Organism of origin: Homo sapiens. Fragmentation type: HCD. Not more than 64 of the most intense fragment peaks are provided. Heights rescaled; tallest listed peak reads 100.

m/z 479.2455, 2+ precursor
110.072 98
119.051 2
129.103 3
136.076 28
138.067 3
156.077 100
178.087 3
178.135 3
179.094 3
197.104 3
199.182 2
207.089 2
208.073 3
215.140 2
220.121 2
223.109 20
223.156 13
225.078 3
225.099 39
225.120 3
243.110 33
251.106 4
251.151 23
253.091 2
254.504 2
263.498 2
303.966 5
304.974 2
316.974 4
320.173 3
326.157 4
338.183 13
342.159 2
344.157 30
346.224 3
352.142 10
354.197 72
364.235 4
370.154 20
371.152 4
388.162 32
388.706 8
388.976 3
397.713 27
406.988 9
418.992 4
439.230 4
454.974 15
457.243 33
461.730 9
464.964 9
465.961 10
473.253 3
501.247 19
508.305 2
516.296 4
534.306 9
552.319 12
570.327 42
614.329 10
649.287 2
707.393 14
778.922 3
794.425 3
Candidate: YSHLITSH
Confidence: firm
Chemical formula: C43H64N12O13; Bond coverage: 7 of 7; Species: Homo sapiens; Order taken from the database: none
Fragment ions: 110.072 = imm H, 136.076 = imm Y, 138.067 = y1-H2O, 156.077 = y1, 215.140 = int IT, 220.121 = y4-H2O++, 223.109 = a2, 223.156 = int HL-CO, 225.099 = y2-H2O, 243.110 = y2, 251.106 = b2, 251.151 = int HL, 320.173 = int SHL-H2O, 338.183 = int SHL, 344.157 = y3, 354.197 = y6++, 364.235 = int HLI, 370.154 = b3-H2O, 388.162 = b3, 388.706 = y7-H2O++, 397.713 = y7++, 439.230 = y4-H2O, 457.243 = y4, 473.253 = a4, 501.247 = b4, 552.319 = y5-H2O, 570.327 = y5, 614.329 = b5, 707.393 = y6, 794.425 = y7